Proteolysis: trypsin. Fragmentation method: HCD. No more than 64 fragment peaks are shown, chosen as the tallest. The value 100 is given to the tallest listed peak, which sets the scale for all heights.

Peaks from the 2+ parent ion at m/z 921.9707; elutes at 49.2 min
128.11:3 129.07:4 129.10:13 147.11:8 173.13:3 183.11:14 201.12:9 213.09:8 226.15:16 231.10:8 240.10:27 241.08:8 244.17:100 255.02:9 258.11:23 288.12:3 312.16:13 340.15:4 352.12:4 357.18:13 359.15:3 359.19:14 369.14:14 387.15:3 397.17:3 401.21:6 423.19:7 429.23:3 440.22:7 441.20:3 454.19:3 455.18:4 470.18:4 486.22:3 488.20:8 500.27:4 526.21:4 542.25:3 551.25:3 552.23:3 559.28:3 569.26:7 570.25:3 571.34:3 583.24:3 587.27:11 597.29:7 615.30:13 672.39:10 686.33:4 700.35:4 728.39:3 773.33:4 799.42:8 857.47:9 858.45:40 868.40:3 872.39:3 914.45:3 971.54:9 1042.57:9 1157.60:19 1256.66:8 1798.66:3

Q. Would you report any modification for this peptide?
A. Yes, specifically deamidation on Q11.

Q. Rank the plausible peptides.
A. VTEQEVDAIGQ[+0.9840]TLVDPK [near certain, 99%]

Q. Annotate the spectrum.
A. 129.10: y1-H2O+; 147.11: y1+; 173.13: a2+; 183.11: b2-H2O+; 201.12: b2+; 213.09: internal DP; 226.15: y2-H2O+; 231.10: internal TE; 240.10: internal EQ-H2O; 244.17: y2+; 258.11: internal EQ; 288.12: internal GQ[+0.9840]T; 312.16: b3-H2O+; 357.18: internal QEV; 359.15: internal TEQ; 359.19: y3+; 369.14: internal EQE-H2O; 387.15: internal EQE; 429.23: internal TLVD; 440.22: b4-H2O+; 441.20: b4-NH3+; 486.22: internal EQEV; 488.20: internal TEQE; 569.26: b5-H2O+; 571.34: y5+; 587.27: b5+; 672.39: y6+; 686.33: b6+; 858.45: y8+; 872.39: b8+; 971.54: y9+; 1042.57: y10+; 1157.60: y11+; 1256.66: y12+

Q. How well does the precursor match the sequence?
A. A theoretical m/z of 921.9702 puts the error at +0.5 ppm.

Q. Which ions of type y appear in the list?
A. y1, y2, y3, y5, y6, y8, y9, y10, y11 and y12.

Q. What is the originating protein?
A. Deoxyhypusine hydroxylase (DOHH, Q9BU89), residues 2 to 18.